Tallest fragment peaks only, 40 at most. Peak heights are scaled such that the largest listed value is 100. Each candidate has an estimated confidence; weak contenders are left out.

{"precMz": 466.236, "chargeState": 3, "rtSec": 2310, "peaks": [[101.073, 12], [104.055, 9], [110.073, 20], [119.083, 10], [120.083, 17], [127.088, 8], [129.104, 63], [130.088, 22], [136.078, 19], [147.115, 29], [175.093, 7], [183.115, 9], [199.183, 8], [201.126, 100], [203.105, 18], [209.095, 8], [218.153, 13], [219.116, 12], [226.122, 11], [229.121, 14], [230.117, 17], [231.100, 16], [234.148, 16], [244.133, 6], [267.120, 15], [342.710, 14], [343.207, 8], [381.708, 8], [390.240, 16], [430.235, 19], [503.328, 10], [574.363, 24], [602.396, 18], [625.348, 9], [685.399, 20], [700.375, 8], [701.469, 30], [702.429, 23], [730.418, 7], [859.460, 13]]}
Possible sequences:
* DKYMPHMYLAK	probable, 90%
* DKFM[+15.9949]PHMYLAK	unlikely, 10%
Mods: none
Monoisotopic mass: 1395.6679 Da
From protein: APC family permease (RAK27_02415, A0AAW9JLT1)
Protein positions: 331-341
Taxon: Carnobacterium maltaromaticum
Neutral mass: 1395.686 Da
Order not shown by the fragments: D1-K2, Y3-M4, M7-L9
Interpreted peaks for the first candidate: 201.126 -> y2-17 | 129.104 -> y1-18 | 147.115 -> y1 | 130.088 -> y1-17 | 110.073 -> immonium H | 430.235 -> y7^2 | 136.078 -> immonium Y | 218.153 -> y2 | 859.460 -> y7 | 226.122 -> b2-18 | 104.055 -> immonium M | 625.348 -> y5 | 381.708 -> y6^2 | 244.133 -> b2
Apparently also in the isolation window: DIQALGVSK (2+), giving 229.121 -> b2 | 234.148 -> y2 | 390.240 -> y4 | 503.328 -> y5 | 574.363 -> y6 | 702.429 -> y7

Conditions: Experimental condition: material: bacterial cells; medium: meat simulation medium; time: exponential growth phase. The sample was digested using trypsin. The mass spectrometer used was Q Exactive HF-X, with HCD as the fragmentation method.